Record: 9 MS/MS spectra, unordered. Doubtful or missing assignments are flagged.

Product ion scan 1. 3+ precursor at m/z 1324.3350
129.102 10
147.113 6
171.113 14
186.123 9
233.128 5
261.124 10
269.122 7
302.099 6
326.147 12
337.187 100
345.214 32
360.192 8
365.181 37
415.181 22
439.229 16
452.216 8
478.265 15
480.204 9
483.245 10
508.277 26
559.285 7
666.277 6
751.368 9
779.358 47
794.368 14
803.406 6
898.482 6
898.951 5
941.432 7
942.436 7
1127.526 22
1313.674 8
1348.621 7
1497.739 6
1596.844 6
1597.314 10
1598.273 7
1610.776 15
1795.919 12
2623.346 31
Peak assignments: 147.113 -> y1+ +K, 345.214 -> y3+ +PT, 508.277 -> y4+ +Y, 794.368 -> y7+ +GND, 941.432 -> y8+ +F, 1127.526 -> y10+ +SV, 1497.739 -> y13+ +EQL, 1795.919 -> y16+ +GKL, 2623.346 -> y24+, 1596.844 -> y29++, 171.113 -> b2+ +IG, 415.181 -> b4+ +ED, 666.277 -> b7+ +PN[-17.0265]G, 779.358 -> b8+ +I, 1348.621 -> b13+, 129.102 -> y1-H2O+, 186.123 -> int. GK, 233.128 -> int. PY-CO, 261.124 -> int. PY, 302.099 -> int. GED, 326.147 -> int. PNN, 360.192 -> int. PYV, 365.181 -> int. PN[-17.0265]GI, 439.229 -> int. IPNN, 559.285 -> int. PYVAQ, 942.436 -> y8+ 13C
Proposed sequence: IGEDPN[-17.0265]GIPNNLMPYVAQVAVGKLEQLSVFGNDYPTK (unlikely, 35%) / another sequence or form (likely, 65%)

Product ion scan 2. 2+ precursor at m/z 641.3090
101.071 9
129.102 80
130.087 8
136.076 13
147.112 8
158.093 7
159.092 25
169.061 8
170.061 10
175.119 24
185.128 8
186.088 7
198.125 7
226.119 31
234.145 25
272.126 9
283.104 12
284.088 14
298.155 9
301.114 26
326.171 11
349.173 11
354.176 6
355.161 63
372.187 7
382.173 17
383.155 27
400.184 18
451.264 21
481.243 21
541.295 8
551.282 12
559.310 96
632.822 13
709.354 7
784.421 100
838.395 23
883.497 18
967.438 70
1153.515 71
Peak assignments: 175.119 -> y1+ +R, 451.264 -> y3+ +IY, 709.354 -> y5+ +E[+14.0157]D, 838.395 -> y6+ +E, 967.438 -> y7+ +E, 1153.515 -> y8+ +W, 158.093 -> y1-NH3+, 298.155 -> b2-NH3+, 136.076 -> imm Y, 159.092 -> imm W
Proposed sequence: KWEEE[+14.0157]DIYR (possible, 60%) / KWEEED[+14.0157]IYR (unlikely, 25%) / another sequence or form (unlikely, 15%)
Protein match: Isoleucine--tRNA ligase (ileS, Q45477); Taxon: Bacillus subtilis

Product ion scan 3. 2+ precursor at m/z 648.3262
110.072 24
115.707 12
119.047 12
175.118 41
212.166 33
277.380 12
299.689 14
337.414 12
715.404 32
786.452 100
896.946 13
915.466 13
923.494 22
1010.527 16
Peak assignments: 175.118 -> y1+ +R, 715.404 -> y6+, 786.452 -> y7+ +A, 923.494 -> y8+ +H, 1010.527 -> y9+ +S, 110.072 -> imm H
Proposed sequence: NGNSHAIE[+14.0157]NVAR (unlikely, 35%) / another sequence or form (likely, 65%)

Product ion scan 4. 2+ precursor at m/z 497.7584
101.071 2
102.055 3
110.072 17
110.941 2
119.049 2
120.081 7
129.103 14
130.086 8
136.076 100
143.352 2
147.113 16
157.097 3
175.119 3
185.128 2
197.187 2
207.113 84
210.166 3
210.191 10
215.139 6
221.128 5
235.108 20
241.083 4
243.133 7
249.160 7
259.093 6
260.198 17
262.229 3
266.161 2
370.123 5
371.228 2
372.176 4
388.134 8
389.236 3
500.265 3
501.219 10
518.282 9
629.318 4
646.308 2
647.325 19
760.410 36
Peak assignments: 147.113 -> y1+ +K, 260.198 -> y2+ +I, 389.236 -> y3+ +E, 518.282 -> y4+ +E, 647.325 -> y5+ +E, 760.410 -> y6+ +I, 235.108 -> b2+ +AY, 129.103 -> y1-H2O+, 130.086 -> y1-NH3+, 371.228 -> y3-H2O+, 629.318 -> y5-H2O+, 207.113 -> a2+, 215.139 -> int. IE-CO, 241.083 -> int. EE-H2O, 243.133 -> int. IE, 259.093 -> int. EE, 370.123 -> int. EEE-H2O, 372.176 -> int. IEE, 388.134 -> int. EEE, 501.219 -> int. IEEE, 102.055 -> imm E, 136.076 -> imm Y
Proposed sequence: AYIEEEIK (confident, 99%)
Formula: C45H71N9O16; Calculated monoisotopic mass: 993.5019 Da; Protein match: DNA-directed RNA polymerase subunit beta (rpoB, P37870); Taxon: Bacillus subtilis

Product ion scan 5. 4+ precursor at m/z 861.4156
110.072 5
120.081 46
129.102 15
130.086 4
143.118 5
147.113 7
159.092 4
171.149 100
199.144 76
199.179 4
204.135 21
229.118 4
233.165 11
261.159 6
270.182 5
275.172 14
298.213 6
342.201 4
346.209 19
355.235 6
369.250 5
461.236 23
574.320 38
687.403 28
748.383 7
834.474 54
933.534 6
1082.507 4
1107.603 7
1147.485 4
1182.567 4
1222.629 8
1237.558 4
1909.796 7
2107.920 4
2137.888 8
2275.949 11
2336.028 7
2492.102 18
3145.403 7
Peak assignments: 147.113 -> y1+ +K, 204.135 -> y2+ +G, 275.172 -> y3+ +A, 346.209 -> y4+ +A, 461.236 -> y5+ +D, 574.320 -> y6+ +L, 687.403 -> y7+ +L, 834.474 -> y8+ +F, 933.534 -> y9+ +V, 1107.603 -> y11+ +SS, 1222.629 -> y12+ +D, 3145.403 -> y29+, 199.144 -> b2+ +VV, 298.213 -> b3+ +V, 355.235 -> b4+ +G, 2107.920 -> b19+, 2336.028 -> b21+ +LD, 129.102 -> y1-H2O+, 130.086 -> y1-NH3+, 2492.102 -> b23-H2O+, 171.149 -> a2+, 229.118 -> int. DL, 233.165 -> int. FL-CO, 261.159 -> int. FL, 270.182 -> int. VGL, 342.201 -> int. LLD, 369.250 -> int. VVGL, 110.072 -> imm H, 120.081 -> imm F, 159.092 -> imm W
Proposed sequence: VVVGLGW[+31.9898]DTNKYDGGHDFDLDSSVFLLDAAGK (unlikely, 30%) / another sequence or form (likely, 70%)

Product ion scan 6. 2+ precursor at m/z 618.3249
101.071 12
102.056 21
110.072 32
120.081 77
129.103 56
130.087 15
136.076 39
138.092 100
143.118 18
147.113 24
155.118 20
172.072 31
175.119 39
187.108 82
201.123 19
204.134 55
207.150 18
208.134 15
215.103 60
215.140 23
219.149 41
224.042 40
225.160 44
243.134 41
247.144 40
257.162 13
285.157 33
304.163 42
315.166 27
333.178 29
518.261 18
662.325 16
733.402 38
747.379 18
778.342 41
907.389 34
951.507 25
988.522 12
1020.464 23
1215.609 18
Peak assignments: 175.119 -> y1+ +R, 662.325 -> y5+, 247.144 -> b2+ +FV, 219.149 -> a2+, 102.056 -> imm E, 120.081 -> imm F
Proposed sequence: FVVVQ[+0.9840]NPEFR (possible, 45%) / another sequence or form (possible, 55%)

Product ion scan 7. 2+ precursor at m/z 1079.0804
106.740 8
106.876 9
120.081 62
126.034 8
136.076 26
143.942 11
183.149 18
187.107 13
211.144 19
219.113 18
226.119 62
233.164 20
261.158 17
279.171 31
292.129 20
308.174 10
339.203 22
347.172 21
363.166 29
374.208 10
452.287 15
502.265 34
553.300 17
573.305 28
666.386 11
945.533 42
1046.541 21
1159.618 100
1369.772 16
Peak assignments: 279.171 -> y2+ +LF, 553.300 -> b5+, 666.386 -> b6+ +I, 1046.541 -> b9+ +WHG, 1159.618 -> b10+ +L, 1369.772 -> b12+ +PL, 261.158 -> y2-H2O+, 187.107 -> a2+, 183.149 -> int. LP-CO, 211.144 -> int. LP, 219.113 -> int. AF, 226.119 -> int. PQ, 292.129 -> int. YQ, 308.174 -> int. HGL, 339.203 -> int. PQL, 347.172 -> int. QAF, 363.166 -> int. YQA, 374.208 -> int. PLY, 452.287 -> int. PQLI, 502.265 -> int. PLYQ, 573.305 -> int. PLYQA, 120.081 -> imm F, 136.076 -> imm Y
Proposed sequence: DVPQLIWHGLPLYQAFLF (probable, 90%)
Formula: C108H153N23O24; Calculated monoisotopic mass: 2156.1459 Da; Protein match: Pyruvate dehydrogenase E1 component subunit alpha (pdhA, P21881); Taxon: Bacillus subtilis

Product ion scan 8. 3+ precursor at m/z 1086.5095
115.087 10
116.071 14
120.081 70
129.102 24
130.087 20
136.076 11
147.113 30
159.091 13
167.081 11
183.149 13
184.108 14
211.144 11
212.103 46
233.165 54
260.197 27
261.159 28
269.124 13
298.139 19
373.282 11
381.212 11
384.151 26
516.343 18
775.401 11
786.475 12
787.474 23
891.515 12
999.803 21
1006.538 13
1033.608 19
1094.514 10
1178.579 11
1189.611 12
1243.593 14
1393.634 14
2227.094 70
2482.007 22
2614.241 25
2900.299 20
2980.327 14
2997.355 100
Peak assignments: 147.113 -> y1+ +K, 260.197 -> y2+ +L, 373.282 -> y3+ +L, 516.343 -> y4+ +E[+14.0157], 891.515 -> y7+ +LFD, 1006.538 -> y8+ +D, 2227.094 -> y18+, 1178.579 -> y19++ +E, 2614.241 -> y21+ +EE, 1393.634 -> y23++ +GD, 2900.299 -> y24+ +N, 2997.355 -> y25+ +P, 261.159 -> b2+ +IF, 129.102 -> y1-H2O+, 130.087 -> y1-NH3+, 381.212 -> y6-NH3++, 2980.327 -> b25-H2O+, 233.165 -> a2+, 184.108 -> int. PN-CO, 212.103 -> int. PN, 269.124 -> int. PNG, 384.151 -> int. PNGD, 120.081 -> imm F, 136.076 -> imm Y
Proposed sequence: IFPNGDEEEPNEEGLRFYDDLFDE[+14.0157]LLK (possible, 40%) / another sequence or form (possible, 60%)

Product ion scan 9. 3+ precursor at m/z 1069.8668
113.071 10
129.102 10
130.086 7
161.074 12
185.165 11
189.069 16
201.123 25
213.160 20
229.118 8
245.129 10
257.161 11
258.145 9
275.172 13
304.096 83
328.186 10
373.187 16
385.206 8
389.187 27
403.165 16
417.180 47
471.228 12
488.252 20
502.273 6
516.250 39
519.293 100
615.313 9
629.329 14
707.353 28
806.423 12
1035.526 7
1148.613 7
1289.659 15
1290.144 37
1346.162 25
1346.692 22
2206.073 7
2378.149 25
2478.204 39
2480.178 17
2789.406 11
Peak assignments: 275.172 -> y2+ +QK, 519.293 -> y4+ +PF, 707.353 -> y6+ +GM, 806.423 -> y7+ +V, 1035.526 -> y9+ +TQ, 1148.613 -> y10+ +L, 2480.178 -> y22+, 1290.144 -> y23++ +V, 1346.692 -> y24++ +I, 189.069 -> b2+ +GM, 304.096 -> b3+ +D, 417.180 -> b4+ +I, 516.250 -> b5+ +V, 629.329 -> b6+ +I, 129.102 -> y1-H2O+, 130.086 -> y1-NH3+, 257.161 -> y2-H2O+, 258.145 -> y2-NH3+, 161.074 -> a2+, 389.187 -> a4+, 488.252 -> a5+, 185.165 -> int. IV-CO, 201.123 -> int. VT, 213.160 -> int. IV, 229.118 -> int. DI, 245.129 -> int. PF, 328.186 -> int. DIV, 373.187 -> int. PFQ
Proposed sequence: GMDIVIVTTAN[+0.9840]TDEEARELLTQVGMPFQK (likely, 65%) / another sequence or form (unlikely, 35%)

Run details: Species: Bacillus subtilis subsp. subtilis str. 168. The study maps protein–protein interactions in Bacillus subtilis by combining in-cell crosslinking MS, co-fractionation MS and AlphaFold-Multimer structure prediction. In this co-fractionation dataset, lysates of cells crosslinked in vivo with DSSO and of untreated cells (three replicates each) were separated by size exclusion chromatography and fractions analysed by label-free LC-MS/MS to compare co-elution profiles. Digested with trypsin. The spectra were recorded on Q Exactive.